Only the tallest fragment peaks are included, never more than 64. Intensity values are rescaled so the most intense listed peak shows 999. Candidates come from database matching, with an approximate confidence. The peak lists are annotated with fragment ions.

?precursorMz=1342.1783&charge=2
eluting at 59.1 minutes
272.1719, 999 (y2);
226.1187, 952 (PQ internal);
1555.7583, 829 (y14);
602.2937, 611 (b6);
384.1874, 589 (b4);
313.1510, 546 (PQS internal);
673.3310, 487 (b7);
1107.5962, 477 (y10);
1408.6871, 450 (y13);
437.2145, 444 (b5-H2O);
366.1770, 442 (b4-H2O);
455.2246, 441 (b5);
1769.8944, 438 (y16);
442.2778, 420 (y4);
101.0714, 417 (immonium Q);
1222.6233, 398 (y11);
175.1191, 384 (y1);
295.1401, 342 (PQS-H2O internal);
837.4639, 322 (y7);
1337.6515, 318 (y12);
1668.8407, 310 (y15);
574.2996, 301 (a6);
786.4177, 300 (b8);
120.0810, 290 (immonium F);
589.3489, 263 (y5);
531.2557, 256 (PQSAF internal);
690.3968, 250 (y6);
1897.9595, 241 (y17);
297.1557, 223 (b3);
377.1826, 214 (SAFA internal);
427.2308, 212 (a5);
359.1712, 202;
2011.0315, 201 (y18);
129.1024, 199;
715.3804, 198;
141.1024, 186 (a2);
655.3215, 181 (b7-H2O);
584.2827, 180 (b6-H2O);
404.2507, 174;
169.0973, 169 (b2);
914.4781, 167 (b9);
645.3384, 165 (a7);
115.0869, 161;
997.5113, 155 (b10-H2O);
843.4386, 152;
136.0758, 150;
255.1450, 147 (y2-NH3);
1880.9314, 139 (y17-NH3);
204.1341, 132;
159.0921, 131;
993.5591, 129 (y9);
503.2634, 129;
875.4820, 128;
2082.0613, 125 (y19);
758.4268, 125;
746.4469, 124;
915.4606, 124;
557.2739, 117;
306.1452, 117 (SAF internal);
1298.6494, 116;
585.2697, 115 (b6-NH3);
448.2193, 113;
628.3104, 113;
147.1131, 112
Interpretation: APQSAFALQTIFADDNGVFTFGIPR
Estimated probability: 0.99
Formula: C124H183N31O36; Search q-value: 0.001; Precursor neutral mass: 2682.342 Da; Stretches of unproven order: A1-P2, G17-V18, G22-I23

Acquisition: Sample conditions: organism: Homo sapiens; material: dental calculus; extract: EDTA demineralization, FASP tryptic digest. Enzymatic digestion was performed using trypsin. MS/MS acquired on Q Exactive HF.